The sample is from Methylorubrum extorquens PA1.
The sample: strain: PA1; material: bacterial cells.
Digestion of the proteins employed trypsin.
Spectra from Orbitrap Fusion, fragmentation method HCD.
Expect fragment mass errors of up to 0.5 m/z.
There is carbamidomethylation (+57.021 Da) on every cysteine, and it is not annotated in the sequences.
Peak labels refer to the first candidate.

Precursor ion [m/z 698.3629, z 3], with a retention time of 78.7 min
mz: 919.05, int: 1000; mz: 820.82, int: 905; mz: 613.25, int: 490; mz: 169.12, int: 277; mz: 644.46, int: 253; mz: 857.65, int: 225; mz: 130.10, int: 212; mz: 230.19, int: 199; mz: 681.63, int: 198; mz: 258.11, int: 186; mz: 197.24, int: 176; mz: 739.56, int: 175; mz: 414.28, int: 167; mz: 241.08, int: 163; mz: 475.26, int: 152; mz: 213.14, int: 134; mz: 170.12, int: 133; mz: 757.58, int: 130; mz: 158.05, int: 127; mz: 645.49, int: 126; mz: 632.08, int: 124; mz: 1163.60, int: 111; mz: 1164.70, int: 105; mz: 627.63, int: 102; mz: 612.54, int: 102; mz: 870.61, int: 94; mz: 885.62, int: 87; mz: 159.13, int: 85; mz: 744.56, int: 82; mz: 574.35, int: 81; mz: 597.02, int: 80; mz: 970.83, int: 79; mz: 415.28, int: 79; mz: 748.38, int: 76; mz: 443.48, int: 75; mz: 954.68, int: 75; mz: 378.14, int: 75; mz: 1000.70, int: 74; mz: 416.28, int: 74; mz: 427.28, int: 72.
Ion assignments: y4 (414.28), y6 +TE (644.46), y7 +L (757.58), y8 +K (885.62), y8 2+ (443.48), y9 +D (1000.70), y10 +Y (1163.60), y11 2+ +V (632.08), y12 2+ +V (681.63), y14 2+ +YD (820.82), b2 +WA (258.11), y1-NH3 (158.05), a2 (230.19), y6 isotope (645.49)
Leading candidate: WAPVYDVVYDKLTEPAAR (secure, 99%)
Chemical formula: C98H145N23O28
Monoisotopic mass: 2092.0629 Da
Matched intensity: 39%
Cleavages seen: 10 of 17
Neutral mass: 2092.067 Da
Stretches of unproven order: W1-A2, P3-V4, Y5-D6, T13-E14, P15-R18